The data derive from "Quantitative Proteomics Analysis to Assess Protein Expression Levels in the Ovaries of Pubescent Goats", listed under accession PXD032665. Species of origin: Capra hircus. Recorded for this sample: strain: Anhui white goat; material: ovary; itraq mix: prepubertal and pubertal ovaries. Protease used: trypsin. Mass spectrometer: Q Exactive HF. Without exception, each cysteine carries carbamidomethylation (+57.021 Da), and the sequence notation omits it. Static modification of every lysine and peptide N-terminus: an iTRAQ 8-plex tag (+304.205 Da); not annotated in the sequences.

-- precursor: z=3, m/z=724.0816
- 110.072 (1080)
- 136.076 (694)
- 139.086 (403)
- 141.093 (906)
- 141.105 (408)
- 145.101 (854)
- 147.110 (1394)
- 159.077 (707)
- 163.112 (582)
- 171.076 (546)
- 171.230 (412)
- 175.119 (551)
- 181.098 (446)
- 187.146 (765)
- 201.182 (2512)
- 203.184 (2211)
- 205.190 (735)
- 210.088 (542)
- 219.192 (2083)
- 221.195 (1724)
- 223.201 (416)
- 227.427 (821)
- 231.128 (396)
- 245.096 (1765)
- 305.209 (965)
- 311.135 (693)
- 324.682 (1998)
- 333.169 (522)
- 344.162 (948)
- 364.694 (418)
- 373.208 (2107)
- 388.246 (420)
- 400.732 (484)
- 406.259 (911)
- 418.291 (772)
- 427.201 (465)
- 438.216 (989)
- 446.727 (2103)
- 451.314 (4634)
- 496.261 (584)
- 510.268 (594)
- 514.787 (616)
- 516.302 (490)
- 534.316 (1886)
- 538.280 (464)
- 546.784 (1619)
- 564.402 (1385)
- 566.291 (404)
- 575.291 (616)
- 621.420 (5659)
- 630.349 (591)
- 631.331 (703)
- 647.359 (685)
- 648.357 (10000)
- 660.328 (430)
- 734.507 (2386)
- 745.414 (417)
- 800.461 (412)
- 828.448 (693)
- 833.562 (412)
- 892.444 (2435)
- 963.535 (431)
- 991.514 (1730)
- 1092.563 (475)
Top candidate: TQNPM[Oxidation]VTGTSVLGLK - 0.99
Elemental formula: C80[13C]14H164N24[15N]2O29S
Monoisotopic mass: 2169.2289 Da
Precursor error: -2.7 ppm
Matched intensity: 51%
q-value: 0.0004
From protein: Proteasome subunit beta (PSMB4, A0A452FAZ1)
Taxon: Capra hircus
Observed mass: 2169.223 Da
Peak identities:
- 110.072 (1080) <?>
- 136.076 (694) <?>
- 139.086 (403) <?>
- 141.093 (906) <?>
- 141.105 (408) <?>
- 145.101 (854) <?>
- 147.110 (1394) <?>
- 159.077 (707) <int. TG>
- 163.112 (582) <?>
- 171.076 (546) <?>
- 171.230 (412) <?>
- 175.119 (551) <?>
- 181.098 (446) <?>
- 187.146 (765) <?>
- 201.182 (2512) <?>
- 203.184 (2211) <?>
- 205.190 (735) <?>
- 210.088 (542) <?>
- 219.192 (2083) <?>
- 221.195 (1724) <?>
- 223.201 (416) <?>
- 227.427 (821) <?>
- 231.128 (396) <?>
- 245.096 (1765) <int. PM[Oxidation]>
- 305.209 (965) <tag ion>
- 311.135 (693) <?>
- 324.682 (1998) <?>
- 333.169 (522) <?>
- 344.162 (948) <int. PM[Oxidation]V>
- 364.694 (418) <?>
- 373.208 (2107) <?>
- 388.246 (420) <?>
- 400.732 (484) <?>
- 406.259 (911) <b1>
- 418.291 (772) <?>
- 427.201 (465) <?>
- 438.216 (989) <?>
- 446.727 (2103) <?>
- 451.314 (4634) <y1>
- 496.261 (584) <?>
- 510.268 (594) <?>
- 514.787 (616) <?>
- 516.302 (490) <b2-H2O>
- 534.316 (1886) <b2>
- 538.280 (464) <?>
- 546.784 (1619) <?>
- 564.402 (1385) <y2>
- 566.291 (404) <?>
- 575.291 (616) <?>
- 621.420 (5659) <y3>
- 630.349 (591) <b3-H2O>
- 631.331 (703) <b3-NH3>
- 647.359 (685) <?>
- 648.357 (10000) <b3>
- 660.328 (430) <?>
- 734.507 (2386) <y4>
- 745.414 (417) <b4>
- 800.461 (412) <?>
- 828.448 (693) <b5-CH4SO>
- 833.562 (412) <y5>
- 892.444 (2435) <b5>
- 963.535 (431) <?>
- 991.514 (1730) <b6>
- 1092.563 (475) <b7>